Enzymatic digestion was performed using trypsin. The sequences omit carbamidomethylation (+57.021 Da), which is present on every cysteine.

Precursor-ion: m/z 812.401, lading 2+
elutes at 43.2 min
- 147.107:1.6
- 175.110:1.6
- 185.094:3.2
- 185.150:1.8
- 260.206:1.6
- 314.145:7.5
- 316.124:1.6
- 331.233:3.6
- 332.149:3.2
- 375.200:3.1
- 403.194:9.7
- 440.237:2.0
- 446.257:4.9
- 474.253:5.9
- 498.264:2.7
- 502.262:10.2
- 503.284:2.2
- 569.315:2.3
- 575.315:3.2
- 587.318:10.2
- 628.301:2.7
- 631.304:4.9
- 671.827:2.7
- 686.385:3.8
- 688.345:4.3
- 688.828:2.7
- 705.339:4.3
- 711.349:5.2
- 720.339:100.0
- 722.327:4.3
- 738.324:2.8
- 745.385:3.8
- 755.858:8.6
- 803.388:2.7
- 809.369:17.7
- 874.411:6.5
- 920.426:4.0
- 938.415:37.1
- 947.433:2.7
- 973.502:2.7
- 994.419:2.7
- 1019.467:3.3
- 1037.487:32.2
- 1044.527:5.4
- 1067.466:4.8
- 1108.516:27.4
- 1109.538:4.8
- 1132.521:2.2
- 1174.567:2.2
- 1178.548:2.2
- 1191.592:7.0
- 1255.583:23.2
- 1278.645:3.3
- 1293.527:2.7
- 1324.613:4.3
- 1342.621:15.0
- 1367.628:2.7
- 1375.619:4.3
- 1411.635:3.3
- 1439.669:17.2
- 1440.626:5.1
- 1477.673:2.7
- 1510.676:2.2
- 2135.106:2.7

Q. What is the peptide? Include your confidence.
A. IAPSFAVESM(ox)EDALK
Conf.: 99%
Also possible: none

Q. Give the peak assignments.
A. 185.094: int PS, 331.233: y3, 403.194: int APSF, 446.257: y4, 498.264: b5-H2O, 502.262: int PSFAV, 569.315: b6-H2O, 587.318: b6, 628.301: y11++, 631.304: int PSFAVE, 686.385: b7, 720.339: y13++, 722.327: y6, 755.858: y14++, 803.388: precursor-H2O++, 809.369: y7, 874.411: y8-CH4SO, 938.415: y8, 1019.467: y9-H2O, 1037.487: y9, 1108.516: y10, 1178.548: b11, 1191.592: y11-CH4SO, 1255.583: y11, 1324.613: y12-H2O, 1342.621: y12, 1439.669: y13, 1477.673: b14

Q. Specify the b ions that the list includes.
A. b6, b7, b11 and b14.